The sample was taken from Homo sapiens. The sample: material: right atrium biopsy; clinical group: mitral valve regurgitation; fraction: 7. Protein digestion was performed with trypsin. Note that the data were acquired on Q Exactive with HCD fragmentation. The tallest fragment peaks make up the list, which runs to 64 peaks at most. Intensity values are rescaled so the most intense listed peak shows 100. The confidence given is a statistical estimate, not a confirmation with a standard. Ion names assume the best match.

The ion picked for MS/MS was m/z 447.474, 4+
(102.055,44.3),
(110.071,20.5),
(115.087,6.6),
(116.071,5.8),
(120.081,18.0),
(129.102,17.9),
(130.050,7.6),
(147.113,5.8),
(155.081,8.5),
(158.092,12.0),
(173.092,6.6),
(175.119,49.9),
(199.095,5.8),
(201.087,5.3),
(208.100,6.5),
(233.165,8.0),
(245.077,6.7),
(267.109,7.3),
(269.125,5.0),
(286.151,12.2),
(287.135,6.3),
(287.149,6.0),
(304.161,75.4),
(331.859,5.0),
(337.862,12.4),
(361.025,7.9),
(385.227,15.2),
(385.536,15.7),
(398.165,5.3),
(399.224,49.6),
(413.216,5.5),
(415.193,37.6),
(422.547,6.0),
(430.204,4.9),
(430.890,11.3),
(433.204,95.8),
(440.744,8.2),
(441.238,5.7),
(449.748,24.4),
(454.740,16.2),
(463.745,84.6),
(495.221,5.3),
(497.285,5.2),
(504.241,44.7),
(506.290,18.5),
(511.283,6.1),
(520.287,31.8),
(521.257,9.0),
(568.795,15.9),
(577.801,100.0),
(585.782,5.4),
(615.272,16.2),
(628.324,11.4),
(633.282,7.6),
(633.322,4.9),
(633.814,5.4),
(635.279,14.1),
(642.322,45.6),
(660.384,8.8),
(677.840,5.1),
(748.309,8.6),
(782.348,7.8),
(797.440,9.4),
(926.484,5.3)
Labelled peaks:
175.119 y(1) +R
304.161 y(2) +E
433.204 y(3) +E
504.241 y(4) +A
633.282 y(5) +E
748.309 y(6) +D
660.384 b(5)
797.440 b(6) +H
399.224 b(6)^2
926.484 b(7) +E
463.745 b(7)^2
520.287 b(8)^2 +L
577.801 b(9)^2 +D
385.536 b(9)^3
642.322 b(10)^2 +E
677.840 b(11)^2 +A
158.092 y(1)-NH3
286.151 y(2)-H2O
287.135 y(2)-NH3
415.193 y(3)-H2O
208.100 y(3)-H2O^2
615.272 y(5)-H2O
287.149 b(2)-NH3
454.740 b(7)-H2O^2
511.283 b(8)-H2O^2
568.795 b(9)-H2O^2
633.322 b(10)-H2O^2
633.814 b(10)-NH3^2
173.092 int(EA-CO)
201.087 int(EA)
245.077 int(DE)
267.109 int(Q[Deamidated]H)
495.221 int(VQ[Deamidated]HE)
102.055 imm E
110.071 imm H
120.081 imm F
Hits:
1) FRKVQ[Deamidated]HELDEAEER (confidence 95%)
Elemental formula: C76H119N23O27 | Matched intensity: 78% | Bonds covered: 9 of 13 | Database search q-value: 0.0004 | Neutral mass: 1785.867 Da | Order not fixed by the main ion series: F1-Q5